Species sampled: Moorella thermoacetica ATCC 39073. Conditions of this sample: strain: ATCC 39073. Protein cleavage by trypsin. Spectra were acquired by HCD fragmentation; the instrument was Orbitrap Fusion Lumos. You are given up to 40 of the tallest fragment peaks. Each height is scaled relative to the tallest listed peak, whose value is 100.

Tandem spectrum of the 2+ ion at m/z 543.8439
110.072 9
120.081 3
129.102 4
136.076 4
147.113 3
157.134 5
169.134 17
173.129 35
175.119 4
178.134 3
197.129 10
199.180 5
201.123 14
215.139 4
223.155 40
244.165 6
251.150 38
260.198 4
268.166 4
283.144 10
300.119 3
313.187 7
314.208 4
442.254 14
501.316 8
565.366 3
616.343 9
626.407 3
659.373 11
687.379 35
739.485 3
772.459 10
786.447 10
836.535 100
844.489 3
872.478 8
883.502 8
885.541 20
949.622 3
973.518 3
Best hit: HLPLAVALPR (confidence 99%)
Formula: C51H87N15O11; Bond coverage: 5 of 9; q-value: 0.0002; Measured neutral mass: 1085.673 Da; Order taken from the database: A5-P9
Matched peaks: y8+ (836.535), a2+ (223.155), b2+ (251.150), imm(H) (110.072), y1+ (175.119), y6+ (626.407), y9+ (949.622), y7+ (739.485)
Probable second peptide in the scan: TVLIENGVLK/2 at m/z 543.33, with y1+ (147.113), b2+ (201.123), y2+ (260.198), b3+ (314.208), y6+ (659.373), y7+ (772.459), y8+ (885.541)